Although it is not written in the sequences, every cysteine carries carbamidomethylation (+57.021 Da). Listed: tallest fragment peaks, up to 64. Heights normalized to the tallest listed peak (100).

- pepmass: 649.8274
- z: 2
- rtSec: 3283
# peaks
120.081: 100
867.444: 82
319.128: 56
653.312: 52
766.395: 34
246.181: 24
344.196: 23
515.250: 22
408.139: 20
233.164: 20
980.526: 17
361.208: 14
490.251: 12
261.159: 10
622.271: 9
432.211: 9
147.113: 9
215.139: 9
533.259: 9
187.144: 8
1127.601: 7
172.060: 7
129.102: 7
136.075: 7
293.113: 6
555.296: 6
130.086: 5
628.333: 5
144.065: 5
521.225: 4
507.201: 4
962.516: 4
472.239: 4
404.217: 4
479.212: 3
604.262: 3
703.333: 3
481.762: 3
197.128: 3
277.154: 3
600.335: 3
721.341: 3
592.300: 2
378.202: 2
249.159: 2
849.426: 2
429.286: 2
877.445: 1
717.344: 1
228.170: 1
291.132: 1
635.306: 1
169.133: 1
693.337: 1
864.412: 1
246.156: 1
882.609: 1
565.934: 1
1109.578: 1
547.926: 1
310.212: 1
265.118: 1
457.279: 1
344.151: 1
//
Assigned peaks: Imm-F at 120.081, y7 at 867.444, b2 at 319.128, y5 at 653.312, y6 at 766.395, y2 at 246.181, b4-18 at 515.250, YED internal at 408.139, FL-28 internal at 233.164, y8 at 980.526, y3 at 361.208, y4 at 490.251, FL internal at 261.159, b3 at 432.211, y1 at 147.113, LT internal at 215.139, b4 at 533.259, LT-28 internal at 187.144, y9 at 1127.601, b1 at 172.060, y1-18 at 129.102, Imm-Y at 136.075, YE internal at 293.113, y9-18(2+) at 555.296, y1-17 at 130.086, b5-18 at 628.333, a1 at 144.065, IYED internal at 521.225, y8-18 at 962.516, y4-18 at 472.239, a3 at 404.217, y8-18(2+) at 481.762, LT-18 internal at 197.128, IY internal at 277.154, TIY internal at 378.202, IY-28 internal at 249.159, y7-18 at 849.426, y2-18 at 228.170, a2 at 291.132, y5-18 at 635.306, y9-18 at 1109.578, YE-28 internal at 265.118
Proposed peptide: [+42.0106]-EFLTIYEDVK
P(correct): 99%
Modified residues: acetylation on the N-terminus
Calculated monoisotopic mass: 1297.6442 Da
Precursor mass error: -3.0 ppm
Share of listed intensity explained: 89%
Protein: Natural killer cell receptor 2B4 (CD244, Q9BZW8)
Observed mass: 1297.640 Da
Stretches of unproven order: none

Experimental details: The specimen is from Homo sapiens. Digested with trypsin. The method of fragmentation was HCD.